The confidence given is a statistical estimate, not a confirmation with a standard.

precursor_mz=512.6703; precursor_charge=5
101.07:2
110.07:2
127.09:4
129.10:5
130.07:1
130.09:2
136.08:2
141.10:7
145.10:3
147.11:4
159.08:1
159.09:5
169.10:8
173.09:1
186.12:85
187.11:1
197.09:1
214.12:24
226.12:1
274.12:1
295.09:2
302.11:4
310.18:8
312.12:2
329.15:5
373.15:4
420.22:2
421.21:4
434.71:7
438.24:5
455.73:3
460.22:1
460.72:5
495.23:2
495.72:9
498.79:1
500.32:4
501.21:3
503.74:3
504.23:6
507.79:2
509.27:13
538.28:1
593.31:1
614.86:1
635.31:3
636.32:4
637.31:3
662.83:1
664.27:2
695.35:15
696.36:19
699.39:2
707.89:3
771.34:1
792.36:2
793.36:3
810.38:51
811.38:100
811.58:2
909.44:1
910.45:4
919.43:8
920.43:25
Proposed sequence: ATQTGKDLDSQWTIHTYIPQKK, highly likely, 90%
Mods: none
Molecular formula: C114H179N31O36
Calculated mass: 2558.3129 Da
Precursor mass error: +0.9 ppm
Matched intensity: 8%
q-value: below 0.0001
Taxon: Akkermansia muciniphila
Stretches of unproven order: A1-T2, Q3-Q11, T13-I14, H15-I18, P19-K21
Peak assignments:
101.07	immonium Q
110.07	immonium H
129.10	y1-H2O
130.09	y1-NH3
136.08	immonium Y
145.10	a2
147.11	y1
159.09	immonium W
173.09	b2
498.79	y8-H2O(2+)
500.32	y4
507.79	y8(2+)
614.86	y10(2+)
699.39	y11-NH3(2+)
707.89	y11(2+)
Likely co-fragmented peptide: NVDWAQYK (2+, m/z 512.25): b2 214.12, y2 310.18, b3 329.15, y3 438.24, y4 509.27, y5 695.35, y6 810.38

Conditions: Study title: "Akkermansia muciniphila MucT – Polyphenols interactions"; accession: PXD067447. Taxon: Akkermansia muciniphila ATCC BAA-835. Recorded for this sample: strain: MucT (ATCC BAA-835); material: cells; medium: basal medium; treatment: vehicle control; time: 21 h. The digest was prepared with trypsin. Acquired on Orbitrap Exploris 480 with HCD.